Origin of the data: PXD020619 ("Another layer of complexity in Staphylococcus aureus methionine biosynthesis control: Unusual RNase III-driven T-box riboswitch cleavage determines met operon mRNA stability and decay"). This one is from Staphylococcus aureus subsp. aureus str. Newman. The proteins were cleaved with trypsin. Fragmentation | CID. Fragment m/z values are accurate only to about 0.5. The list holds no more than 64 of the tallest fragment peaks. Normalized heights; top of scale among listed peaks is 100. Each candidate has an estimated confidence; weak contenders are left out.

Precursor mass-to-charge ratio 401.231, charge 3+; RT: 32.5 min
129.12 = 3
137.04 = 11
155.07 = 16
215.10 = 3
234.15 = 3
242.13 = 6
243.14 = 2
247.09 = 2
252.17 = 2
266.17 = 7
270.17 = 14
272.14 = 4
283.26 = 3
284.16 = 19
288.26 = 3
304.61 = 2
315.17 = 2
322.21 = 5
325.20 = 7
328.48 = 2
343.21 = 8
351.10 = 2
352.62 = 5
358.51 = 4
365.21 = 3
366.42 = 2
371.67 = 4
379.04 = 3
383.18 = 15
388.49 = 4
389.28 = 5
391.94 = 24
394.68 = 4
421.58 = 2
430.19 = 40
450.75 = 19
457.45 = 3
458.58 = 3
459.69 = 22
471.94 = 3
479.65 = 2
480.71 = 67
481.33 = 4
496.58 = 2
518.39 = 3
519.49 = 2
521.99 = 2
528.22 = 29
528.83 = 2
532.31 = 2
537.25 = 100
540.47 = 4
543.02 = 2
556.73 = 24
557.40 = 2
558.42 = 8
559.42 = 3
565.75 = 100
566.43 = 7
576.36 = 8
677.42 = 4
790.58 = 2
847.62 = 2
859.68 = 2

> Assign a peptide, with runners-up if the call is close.
AGLTPNK[+8.0142]LDEK[+8.0142]
ID confidence: secure
Not ruled out: none in contention

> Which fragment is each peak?
129.12: b2, 137.04: y1-H2O, 155.07: y1, 242.13: b3, 266.17: y2-H2O, 284.16: y2, 343.21: b4, 430.19: y7++, 450.75: b9-H2O++, 459.69: b9++, 480.71: y8++, 528.22: y9-H2O++, 537.25: y9++, 556.73: y10-H2O++, 565.75: y10++